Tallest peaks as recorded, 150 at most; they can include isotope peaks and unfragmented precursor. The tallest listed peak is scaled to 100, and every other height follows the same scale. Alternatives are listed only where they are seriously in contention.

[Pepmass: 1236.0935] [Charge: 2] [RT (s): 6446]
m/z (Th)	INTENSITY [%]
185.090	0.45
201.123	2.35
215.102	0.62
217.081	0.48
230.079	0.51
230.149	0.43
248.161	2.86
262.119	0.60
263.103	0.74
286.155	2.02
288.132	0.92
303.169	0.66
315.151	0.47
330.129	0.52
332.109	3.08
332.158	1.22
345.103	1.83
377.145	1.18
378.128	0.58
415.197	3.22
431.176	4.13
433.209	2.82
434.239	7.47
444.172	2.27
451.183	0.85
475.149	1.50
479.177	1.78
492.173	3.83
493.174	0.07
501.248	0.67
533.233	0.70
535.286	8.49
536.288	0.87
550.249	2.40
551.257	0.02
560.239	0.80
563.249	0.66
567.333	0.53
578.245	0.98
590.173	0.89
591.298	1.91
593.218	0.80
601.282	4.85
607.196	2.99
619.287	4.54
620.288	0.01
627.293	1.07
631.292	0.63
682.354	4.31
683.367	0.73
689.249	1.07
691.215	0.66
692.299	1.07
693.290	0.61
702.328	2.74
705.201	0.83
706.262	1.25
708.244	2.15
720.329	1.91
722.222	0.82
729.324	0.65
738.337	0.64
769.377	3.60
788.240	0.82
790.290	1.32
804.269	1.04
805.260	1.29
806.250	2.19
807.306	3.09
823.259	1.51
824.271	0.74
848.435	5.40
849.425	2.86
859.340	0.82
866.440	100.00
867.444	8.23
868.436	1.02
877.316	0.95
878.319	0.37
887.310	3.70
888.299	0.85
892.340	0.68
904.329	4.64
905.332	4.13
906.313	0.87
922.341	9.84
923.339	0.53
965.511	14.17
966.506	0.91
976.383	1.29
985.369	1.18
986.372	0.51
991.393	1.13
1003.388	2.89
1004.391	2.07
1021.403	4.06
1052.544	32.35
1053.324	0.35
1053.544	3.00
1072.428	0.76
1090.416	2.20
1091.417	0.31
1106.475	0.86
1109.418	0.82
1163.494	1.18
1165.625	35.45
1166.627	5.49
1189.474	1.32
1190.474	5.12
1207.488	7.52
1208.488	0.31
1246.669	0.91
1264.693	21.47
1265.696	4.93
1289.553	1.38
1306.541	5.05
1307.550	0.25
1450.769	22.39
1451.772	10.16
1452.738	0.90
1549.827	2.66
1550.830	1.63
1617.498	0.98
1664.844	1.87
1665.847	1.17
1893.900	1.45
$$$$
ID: VTDDFNDDVWVLSVPSFTWTK
Certainty: 0.99
Competing matches: none in contention
Modified residues: none
Elemental formula: C115H163N25O36
Matched intensity: 85%
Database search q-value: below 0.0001
Source protein: Uncharacterized protein (SMACR_09267, A0A8S8ZEP6)
Taxon: Sordaria macrospora
Measured neutral mass: 2470.172 Da
Fragment assignments: 866.440 y7; 1165.625 y10; 1052.544 y9; 1450.769 y12; 1264.693 y11; 965.511 y8; 1451.772 y12 isotope; 922.341 b8; 535.286 y4; 867.444 y7 isotope; 1207.488 b10; 434.239 y3; 1166.627 y10 isotope; 848.435 y7-H2O; 1190.474 b10-NH3; 1306.541 b11; 1265.696 y11 isotope; 904.329 b8-H2O; 619.287 internal PSFTW; 682.354 y5; 431.176 b4; 905.332 b8-H2O isotope; 1021.403 b9; 492.173 internal DDFN; 769.377 y6; 807.306 b7; 332.109 internal TDD; 1053.544 y9 isotope; 1003.388 b9-H2O; 248.161 y2; 433.209 internal PSFT; 1549.827 y13; 550.249 a5; 201.123 b2; 444.172 internal NDDV; 1004.391 b9-H2O isotope; 286.155 internal VW; 720.329 internal PSFTWT; 1664.844 y14; 345.103 internal NDD; 479.177 internal TDDF; 1550.830 y13 isotope; 1189.474 b10-H2O; 790.290 b7-NH3; 332.158 internal PSF; 377.145 internal DFN; 1665.847 y14 isotope; 578.245 b5; 288.132 internal TW; 1246.669 y11-H2O; 966.506 y8 isotope; 536.288 y4 isotope; 560.239 b5-H2O; 263.103 internal DF; 215.102 internal DV; 262.119 internal FN; 378.128 internal DDF; 923.339 b8 isotope; 330.129 internal DDV; 217.081 internal TD; 185.090 internal PS; 230.149 y2-H2O; 1208.488 b10 isotope; 1307.550 b11 isotope; 493.174 internal DDFN isotope; 551.257 a5 isotope; 620.288 internal PSFTW isotope

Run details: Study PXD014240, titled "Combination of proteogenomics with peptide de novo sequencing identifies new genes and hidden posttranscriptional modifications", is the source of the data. The analysed material came from Sordaria macrospora. Recorded for this sample: strain: R19027 (wild type); genotype: wild type; genome: PRJNA391581; material: mycelium; time: 7 days; medium: BMM liquid medium; method: trypsin digestion, pH 8. Digestion enzyme: trypsin.